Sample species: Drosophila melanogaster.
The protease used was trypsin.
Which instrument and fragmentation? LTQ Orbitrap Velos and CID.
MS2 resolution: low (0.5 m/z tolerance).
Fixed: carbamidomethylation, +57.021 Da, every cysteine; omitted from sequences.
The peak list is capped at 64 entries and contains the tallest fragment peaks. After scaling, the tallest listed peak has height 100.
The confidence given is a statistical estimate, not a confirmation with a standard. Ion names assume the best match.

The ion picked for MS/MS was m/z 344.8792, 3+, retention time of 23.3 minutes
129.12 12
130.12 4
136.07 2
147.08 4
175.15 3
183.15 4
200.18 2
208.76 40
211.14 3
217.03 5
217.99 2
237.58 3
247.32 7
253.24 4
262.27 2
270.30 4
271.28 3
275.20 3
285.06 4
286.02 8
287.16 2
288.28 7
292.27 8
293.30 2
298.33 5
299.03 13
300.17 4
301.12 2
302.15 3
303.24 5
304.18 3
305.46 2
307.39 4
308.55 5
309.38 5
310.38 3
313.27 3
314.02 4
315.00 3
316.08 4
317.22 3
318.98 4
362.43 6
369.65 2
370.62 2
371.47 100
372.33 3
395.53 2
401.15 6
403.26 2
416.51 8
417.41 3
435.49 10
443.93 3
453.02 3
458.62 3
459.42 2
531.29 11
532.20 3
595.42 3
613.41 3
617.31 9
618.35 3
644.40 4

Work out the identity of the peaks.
{"y1 +K": 147.08, "y2 +R": 303.24, "y3++ +L": 208.76, "y4 +D": 531.29, "y5 +L": 644.40, "y6++ +P": 371.47, "y7++ +K": 435.49, "b2 +YK": 292.27, "b5 +PLD": 617.31, "y1-H2O": 129.12, "y4 isotope": 532.20, "b5 isotope": 618.35}

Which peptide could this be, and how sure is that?
YKPLDLRK (99%)

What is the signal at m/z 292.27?
The peak at m/z 292.27 comes from b2, that is, the first 2 residues (YK), charge 1+.

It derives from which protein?
Large ribosomal subunit protein uL29 (RpL35-RA, C6SV02), residues 85 to 92; number of other genes with the same peptide: 1.

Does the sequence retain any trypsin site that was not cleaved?
The count is 1, after R7.

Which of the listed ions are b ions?
b2 and b5.